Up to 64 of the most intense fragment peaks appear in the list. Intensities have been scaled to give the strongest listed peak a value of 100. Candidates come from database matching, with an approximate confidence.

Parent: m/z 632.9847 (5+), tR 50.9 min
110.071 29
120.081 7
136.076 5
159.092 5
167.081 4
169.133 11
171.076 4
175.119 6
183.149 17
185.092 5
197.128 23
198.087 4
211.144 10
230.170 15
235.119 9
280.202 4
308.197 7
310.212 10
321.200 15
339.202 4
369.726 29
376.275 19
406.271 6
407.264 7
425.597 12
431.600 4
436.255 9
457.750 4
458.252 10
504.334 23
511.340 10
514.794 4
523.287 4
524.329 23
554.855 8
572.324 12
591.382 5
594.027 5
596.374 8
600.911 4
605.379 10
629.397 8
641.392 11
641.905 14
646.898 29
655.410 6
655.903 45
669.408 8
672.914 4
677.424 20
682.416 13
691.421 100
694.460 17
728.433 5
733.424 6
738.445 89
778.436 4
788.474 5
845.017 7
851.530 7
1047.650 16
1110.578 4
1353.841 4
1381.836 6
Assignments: 376.275 = y1, 504.334 = y2, 641.392 = y3, 321.200 = y3^2+, 738.445 = y4, 369.726 = y4^2+, 851.530 = y5, 1047.650 = y7, 524.329 = y7^2+, 629.397 = y9^2+, 672.914 = y10^2+, 594.027 = y14^3+, 406.271 = b5^2+, 511.340 = b7^2+, 554.855 = b8^2+, 605.379 = b9^2+, 655.903 = b10^2+, 1381.836 = b11, 691.421 = b11^2+, 788.474 = b13^2+, 845.017 = b14^2+, 728.433 = y11-NH3^2+, 596.374 = b9-H2O^2+, 646.898 = b10-H2O^2+, 682.416 = b11-H2O^2+, 1353.841 = a11, 167.081 = SP-H2O internal, 169.133 = PV-CO internal, 183.149 = PI-CO internal, 185.092 = SP internal, 197.128 = PV internal, 211.144 = PI internal, 235.119 = PH internal, 308.197 = PIP internal, 310.212 = LPV internal, 339.202 = PIQ internal, 407.264 = PLPV internal, 436.255 = PPIQ internal, 523.287 = PPIQS internal, 110.071 = H immonium, 230.170 = cleaved tag
Peptide: SK(tmt)RPIPISTTAPPIQSPLPVIPHQK(tmt)
Confidence: secure, 99%
Elemental formula: C140[13C]8H248N36[15N]2O37
Protein match: LIM domain-binding protein 3 (Ldb3, Q9JKS4)
Residues: 83-107
Neutral mass: 3159.887 Da
Order not fixed by the main ion series: S1-I5, P6-I7, P17-L18, P19-V20

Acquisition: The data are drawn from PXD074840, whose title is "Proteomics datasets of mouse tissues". Sample from Mus musculus. Conditions of this sample: strain: C57BL/6N; sex: male and female mixed in TMT set. The proteins had been digested by trypsin. Mass spectrometer: Orbitrap Exploris 240. Fragmentation method: HCD.